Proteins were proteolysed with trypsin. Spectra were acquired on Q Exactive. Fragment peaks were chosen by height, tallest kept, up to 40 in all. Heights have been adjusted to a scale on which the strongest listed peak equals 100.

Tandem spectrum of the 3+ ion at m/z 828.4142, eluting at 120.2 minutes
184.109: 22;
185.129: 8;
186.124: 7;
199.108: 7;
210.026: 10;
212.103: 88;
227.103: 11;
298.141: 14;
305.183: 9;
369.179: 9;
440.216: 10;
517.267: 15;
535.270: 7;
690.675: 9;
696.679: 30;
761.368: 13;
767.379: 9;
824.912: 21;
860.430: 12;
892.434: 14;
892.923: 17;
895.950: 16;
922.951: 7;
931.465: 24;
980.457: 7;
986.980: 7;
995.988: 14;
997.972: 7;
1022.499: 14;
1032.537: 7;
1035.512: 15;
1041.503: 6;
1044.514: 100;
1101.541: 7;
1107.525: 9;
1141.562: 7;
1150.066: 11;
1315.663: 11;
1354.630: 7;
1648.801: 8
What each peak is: no assignments
Assignment: unknown
Neutral mass: 2482.221 Da